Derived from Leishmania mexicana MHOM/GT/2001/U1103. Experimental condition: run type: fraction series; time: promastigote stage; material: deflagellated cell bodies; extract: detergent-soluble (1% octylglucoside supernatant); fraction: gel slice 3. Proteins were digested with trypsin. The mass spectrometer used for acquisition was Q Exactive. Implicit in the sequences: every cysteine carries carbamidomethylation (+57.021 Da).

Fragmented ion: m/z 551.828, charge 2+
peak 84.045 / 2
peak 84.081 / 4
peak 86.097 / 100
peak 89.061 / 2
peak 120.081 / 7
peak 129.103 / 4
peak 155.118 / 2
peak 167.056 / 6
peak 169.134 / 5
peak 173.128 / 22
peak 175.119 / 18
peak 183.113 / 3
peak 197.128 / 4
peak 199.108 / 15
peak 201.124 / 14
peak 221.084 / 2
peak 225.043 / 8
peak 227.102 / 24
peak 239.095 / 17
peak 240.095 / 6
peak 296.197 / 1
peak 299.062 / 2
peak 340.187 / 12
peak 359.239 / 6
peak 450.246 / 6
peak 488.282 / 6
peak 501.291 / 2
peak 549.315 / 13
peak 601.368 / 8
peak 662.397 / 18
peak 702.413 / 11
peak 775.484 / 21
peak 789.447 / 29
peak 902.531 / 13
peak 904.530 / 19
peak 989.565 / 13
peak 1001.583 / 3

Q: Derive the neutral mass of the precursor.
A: From (m/z − 1.00728) × 2 we get 1101.641 Da.

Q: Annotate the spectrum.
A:
175.119  y1
359.239  y3
488.282  y4
601.368  y5
702.413  y6
789.447  y7
902.531  y8
989.565  y9
201.124  b2
183.113  b2-H2O
296.197  b3-H2O
173.128  a2
84.045  Imm-E-H2O
86.097  Imm-L/I

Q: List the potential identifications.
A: {"LSLSTLEAIR": "confident, 99%"}

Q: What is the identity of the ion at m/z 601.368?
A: That's y5 at m/z 601.368, in other words the last 5 residues (LEAIR), charge 1+.

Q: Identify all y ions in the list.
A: y1, y3, y4, y5, y6, y7, y8 and y9.

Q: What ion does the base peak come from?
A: The signal at m/z 86.097 is annotated Imm-L/I: the immonium ion of leucine or isoleucine.